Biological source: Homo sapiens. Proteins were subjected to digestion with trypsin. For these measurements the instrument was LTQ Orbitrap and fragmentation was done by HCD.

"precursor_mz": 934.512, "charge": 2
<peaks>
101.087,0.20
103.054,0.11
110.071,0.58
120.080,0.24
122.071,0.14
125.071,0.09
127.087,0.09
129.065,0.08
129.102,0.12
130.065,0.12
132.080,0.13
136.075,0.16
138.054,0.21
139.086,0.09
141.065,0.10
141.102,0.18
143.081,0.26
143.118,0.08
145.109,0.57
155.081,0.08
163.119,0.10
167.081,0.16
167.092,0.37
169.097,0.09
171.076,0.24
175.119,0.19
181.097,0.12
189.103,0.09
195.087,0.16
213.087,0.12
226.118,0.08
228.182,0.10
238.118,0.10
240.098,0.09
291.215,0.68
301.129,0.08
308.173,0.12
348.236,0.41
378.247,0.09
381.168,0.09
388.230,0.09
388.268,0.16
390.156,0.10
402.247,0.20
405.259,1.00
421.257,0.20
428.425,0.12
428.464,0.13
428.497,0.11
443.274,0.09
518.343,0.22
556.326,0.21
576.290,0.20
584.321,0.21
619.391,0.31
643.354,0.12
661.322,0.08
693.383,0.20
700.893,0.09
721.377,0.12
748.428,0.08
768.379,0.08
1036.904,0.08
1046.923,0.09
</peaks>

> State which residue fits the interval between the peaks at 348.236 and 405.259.
The separation is 57.023, consistent with glycine (G) at residue mass 57.021.

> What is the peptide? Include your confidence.
1) (+144.10)-YLYHGQTLETLGGK(+144.10)	99%

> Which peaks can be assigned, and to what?
y3+: 405.259
y1+: 291.215
imm. H: 110.071
intact tag: 145.109
y2+: 348.236
y5+: 619.391
y4+: 518.343
a3+: 556.326
b3+: 584.321
a4+: 693.383
b2+: 421.257
imm. Y: 136.075
b4+: 721.377
b1+: 308.173
y3-NH3+: 388.230
y6+: 748.428

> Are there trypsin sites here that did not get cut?
Zero.

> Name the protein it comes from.
Transforming growth factor-beta-induced protein ig-h3 (TGFBI, Q15582), residues 448 to 461.

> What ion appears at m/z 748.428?
The ion observed at m/z 748.428 is y6+. It represents the last 6 residues (ETLGGK), charge 1+.

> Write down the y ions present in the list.
y1, y2, y3, y4, y5 and y6.